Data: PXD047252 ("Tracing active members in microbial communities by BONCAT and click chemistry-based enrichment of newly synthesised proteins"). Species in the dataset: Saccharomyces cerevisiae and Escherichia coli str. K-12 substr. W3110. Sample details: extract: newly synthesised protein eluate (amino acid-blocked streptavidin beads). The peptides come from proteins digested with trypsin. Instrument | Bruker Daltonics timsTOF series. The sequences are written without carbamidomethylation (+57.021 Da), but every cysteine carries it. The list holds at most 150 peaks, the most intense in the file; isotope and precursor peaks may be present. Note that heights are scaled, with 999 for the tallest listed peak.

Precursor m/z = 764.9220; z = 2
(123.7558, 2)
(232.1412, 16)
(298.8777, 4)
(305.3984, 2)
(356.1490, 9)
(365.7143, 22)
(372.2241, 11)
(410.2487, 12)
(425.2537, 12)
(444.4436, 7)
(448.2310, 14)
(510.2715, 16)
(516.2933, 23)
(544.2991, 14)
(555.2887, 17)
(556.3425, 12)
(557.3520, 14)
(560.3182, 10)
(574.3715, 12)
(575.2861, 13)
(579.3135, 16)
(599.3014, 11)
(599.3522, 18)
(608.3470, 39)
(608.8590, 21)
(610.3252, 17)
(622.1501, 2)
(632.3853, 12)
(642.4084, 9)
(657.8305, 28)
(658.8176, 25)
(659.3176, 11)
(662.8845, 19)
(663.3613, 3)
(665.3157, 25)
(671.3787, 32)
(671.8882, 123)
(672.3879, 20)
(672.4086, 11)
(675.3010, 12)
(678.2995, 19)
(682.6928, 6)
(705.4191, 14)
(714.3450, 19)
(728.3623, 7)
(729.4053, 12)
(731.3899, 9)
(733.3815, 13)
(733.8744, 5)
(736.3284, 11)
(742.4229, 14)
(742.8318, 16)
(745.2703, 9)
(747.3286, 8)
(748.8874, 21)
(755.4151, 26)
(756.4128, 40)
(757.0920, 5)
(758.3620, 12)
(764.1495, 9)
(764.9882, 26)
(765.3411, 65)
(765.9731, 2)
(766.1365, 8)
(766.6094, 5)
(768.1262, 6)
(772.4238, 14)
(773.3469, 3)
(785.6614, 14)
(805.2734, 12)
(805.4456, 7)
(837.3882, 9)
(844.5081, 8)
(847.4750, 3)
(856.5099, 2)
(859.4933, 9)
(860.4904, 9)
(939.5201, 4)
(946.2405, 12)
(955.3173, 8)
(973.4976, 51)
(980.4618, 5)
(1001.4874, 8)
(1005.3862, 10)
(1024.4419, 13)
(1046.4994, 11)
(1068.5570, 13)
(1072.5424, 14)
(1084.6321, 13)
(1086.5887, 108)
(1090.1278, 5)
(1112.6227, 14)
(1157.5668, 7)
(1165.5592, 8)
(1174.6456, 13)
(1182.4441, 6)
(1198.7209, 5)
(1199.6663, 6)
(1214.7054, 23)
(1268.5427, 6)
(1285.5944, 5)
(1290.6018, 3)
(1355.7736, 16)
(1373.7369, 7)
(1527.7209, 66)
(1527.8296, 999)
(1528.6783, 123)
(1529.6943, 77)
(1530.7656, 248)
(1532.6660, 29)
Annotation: y2 (232.1412) | y5 (516.2933) | y9 (973.4976) | y10 (1086.5887) | y11 (1214.7054) | y12²⁺ (671.8882) | y13²⁺ (729.4053) | b5 (556.3425) | b6 (671.3787) | b7 (772.4238) | b10 (1112.6227) | y10-H2O (1068.5570) | y12-H2O²⁺ (662.8845) | b4-H2O (425.2537) | a10 (1084.6321) | p-NH3²⁺ (756.4128) | y12²⁺ 13C (672.3879)
Peptide: ADKKLDTQLVNAGR (99%)
Modified residues: none; Molecular formula: C64H113N21O22; Theoretical neutral mass: 1527.8369 Da; Precursor mass error: -4.9 ppm; Bonds covered: 10 of 13; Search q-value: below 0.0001; Protein: Cystathionine beta-lyase MetC (metC, P06721); Order not fixed by the main ion series: Q8-L9, N11-A12, G13-R14